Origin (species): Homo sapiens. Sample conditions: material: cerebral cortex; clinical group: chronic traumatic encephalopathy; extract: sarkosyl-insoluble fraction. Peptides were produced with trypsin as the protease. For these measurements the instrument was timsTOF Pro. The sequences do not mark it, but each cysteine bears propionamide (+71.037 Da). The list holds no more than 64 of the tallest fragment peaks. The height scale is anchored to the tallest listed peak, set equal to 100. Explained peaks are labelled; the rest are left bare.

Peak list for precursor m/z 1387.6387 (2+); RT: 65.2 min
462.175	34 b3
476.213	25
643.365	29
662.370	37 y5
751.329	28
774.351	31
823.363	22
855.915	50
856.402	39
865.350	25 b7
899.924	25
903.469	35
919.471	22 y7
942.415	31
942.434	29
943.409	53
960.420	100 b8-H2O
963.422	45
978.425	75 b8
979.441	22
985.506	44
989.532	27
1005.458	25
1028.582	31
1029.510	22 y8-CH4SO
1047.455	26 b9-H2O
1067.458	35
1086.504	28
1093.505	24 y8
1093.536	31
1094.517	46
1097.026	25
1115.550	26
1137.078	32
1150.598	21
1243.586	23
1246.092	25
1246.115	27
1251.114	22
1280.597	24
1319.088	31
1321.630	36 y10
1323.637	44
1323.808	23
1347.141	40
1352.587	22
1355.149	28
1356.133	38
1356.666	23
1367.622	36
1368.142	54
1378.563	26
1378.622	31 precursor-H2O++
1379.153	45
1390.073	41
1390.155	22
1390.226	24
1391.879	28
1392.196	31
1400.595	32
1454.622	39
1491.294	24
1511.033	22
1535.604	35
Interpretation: WTCTQSSISPQYN(deam)ICEQM(ox)VQIR
Posterior probability: 0.70
Next best: other, probability 0.30
Neutral mass: 2773.263 Da